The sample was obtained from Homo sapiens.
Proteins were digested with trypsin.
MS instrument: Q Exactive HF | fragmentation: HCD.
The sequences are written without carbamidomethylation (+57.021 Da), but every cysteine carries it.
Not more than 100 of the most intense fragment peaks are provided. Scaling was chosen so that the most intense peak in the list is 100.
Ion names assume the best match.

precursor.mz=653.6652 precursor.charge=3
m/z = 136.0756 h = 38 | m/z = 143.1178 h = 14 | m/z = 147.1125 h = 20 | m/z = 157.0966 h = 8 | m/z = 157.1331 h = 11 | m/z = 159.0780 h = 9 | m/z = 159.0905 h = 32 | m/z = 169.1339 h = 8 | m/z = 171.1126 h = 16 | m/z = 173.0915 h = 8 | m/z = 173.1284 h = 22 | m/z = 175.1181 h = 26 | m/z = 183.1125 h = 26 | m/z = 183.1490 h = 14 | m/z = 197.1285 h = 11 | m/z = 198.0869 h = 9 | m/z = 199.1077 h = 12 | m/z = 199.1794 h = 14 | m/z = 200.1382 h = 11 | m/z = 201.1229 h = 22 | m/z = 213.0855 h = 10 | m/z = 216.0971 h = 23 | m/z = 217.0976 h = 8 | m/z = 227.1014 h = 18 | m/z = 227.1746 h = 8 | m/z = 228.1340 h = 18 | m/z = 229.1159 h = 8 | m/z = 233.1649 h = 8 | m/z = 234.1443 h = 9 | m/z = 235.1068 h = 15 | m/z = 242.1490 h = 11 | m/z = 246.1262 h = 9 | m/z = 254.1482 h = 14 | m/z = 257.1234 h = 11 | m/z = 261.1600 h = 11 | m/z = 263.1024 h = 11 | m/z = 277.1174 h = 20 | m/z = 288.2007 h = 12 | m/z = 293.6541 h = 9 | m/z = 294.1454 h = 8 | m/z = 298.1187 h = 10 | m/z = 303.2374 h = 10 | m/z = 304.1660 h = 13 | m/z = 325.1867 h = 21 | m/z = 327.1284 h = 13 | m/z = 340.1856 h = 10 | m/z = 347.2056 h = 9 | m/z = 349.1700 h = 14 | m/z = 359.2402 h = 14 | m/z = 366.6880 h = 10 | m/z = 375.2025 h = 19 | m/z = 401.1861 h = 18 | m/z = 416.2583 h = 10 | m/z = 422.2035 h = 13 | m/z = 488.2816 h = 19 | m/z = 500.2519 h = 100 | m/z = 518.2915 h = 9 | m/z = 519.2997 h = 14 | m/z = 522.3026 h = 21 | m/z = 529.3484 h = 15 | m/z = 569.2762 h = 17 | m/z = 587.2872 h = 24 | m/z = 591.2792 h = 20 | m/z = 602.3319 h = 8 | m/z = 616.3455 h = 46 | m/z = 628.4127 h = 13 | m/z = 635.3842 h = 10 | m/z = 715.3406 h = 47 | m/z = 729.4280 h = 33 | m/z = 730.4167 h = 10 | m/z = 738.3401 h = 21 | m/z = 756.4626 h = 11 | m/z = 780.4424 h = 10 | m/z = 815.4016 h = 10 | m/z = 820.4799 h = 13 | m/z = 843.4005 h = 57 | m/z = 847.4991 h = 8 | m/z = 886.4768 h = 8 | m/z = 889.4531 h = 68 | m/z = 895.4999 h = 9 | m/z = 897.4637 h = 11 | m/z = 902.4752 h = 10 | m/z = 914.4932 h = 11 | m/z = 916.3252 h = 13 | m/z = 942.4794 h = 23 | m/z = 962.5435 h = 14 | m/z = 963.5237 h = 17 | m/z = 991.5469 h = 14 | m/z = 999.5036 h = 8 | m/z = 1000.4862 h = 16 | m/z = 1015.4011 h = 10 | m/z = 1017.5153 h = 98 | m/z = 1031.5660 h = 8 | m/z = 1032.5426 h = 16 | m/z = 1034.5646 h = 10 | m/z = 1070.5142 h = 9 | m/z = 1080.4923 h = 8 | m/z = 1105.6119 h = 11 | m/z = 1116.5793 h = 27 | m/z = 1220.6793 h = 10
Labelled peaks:
- y1, 175.12
- b2-CH4SO, 197.13
- LS(-h2o)A internal, 254.15
- y2, 288.20
- y3, 359.24
- b4, 401.19
- y4, 488.28
- b5, 500.25
- b6-H2O, 569.28
- b6, 587.29
- y5, 616.35
- b7, 715.34
- y6, 729.43
- a8, 815.40
- b8, 843.40
- y7, 889.45
- y16-H2O^2+, 897.46
- b9, 942.48
- y8-H2O, 999.50
- y8-NH3, 1000.49
- y8, 1017.52
- b10, 1070.51
- y9, 1116.58
Candidate: M(ox)LS(-h2o)AVSQQVQCIQEALR
Confidence: 65%
Other contenders: M(ox)LSAVS(-h2o)QQVQCIQEALR - 20%
These differ only in where the modification sits.
Protein: Cytoplasmic dynein 1 heavy chain 1 (DYNC1H1, Q14204) | Protein's organism: Homo sapiens | Observed mass: 1957.974 Da